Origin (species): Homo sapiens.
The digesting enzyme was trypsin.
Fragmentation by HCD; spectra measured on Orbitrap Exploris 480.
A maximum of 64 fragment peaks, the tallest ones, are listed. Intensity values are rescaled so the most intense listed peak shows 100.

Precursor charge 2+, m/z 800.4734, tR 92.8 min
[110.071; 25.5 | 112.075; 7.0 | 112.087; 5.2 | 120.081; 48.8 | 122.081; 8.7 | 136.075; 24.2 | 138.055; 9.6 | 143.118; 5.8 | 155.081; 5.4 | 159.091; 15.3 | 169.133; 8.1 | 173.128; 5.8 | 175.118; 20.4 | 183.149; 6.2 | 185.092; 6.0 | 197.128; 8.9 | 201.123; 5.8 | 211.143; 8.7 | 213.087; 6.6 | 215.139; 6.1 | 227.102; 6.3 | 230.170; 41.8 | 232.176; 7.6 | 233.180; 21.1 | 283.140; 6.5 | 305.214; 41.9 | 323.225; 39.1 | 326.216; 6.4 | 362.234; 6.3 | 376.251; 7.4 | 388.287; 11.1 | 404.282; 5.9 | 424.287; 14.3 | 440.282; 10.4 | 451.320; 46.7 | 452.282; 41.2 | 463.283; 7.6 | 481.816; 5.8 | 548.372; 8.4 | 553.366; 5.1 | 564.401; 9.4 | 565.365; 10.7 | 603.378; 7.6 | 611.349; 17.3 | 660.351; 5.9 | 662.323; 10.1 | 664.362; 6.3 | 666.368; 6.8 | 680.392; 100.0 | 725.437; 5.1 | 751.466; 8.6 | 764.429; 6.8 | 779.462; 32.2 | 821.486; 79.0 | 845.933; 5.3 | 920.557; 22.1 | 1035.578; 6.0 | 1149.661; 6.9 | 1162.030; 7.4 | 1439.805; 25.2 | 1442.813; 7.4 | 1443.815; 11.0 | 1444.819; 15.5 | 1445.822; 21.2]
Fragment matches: 451.320: y1 +K[+304.2071], 611.349: y2 +C[+57.0215], 821.486: y4 +PL, 920.557: y5 +V, 1035.578: y6 +D, 452.282: b1 +[+304.2071]-F, 565.365: b2 +L, 680.392: b3 +D, 779.462: b4 +V, 424.287: a1, 751.466: a4, 169.133: internal-VP-CO, 183.149: internal-PL-CO, 197.128: internal-VP, 211.143: internal-PL, 120.081: imm F, 305.214: cleaved tag
ID: [+304.2071]-FLDVPLC[+57.0215]K[+304.2071] [99%]
Calculated mass: 1598.9351 Da
Precursor mass error: -1.8 ppm
Matched intensity: 49%
Cleavages seen: 6 of 7
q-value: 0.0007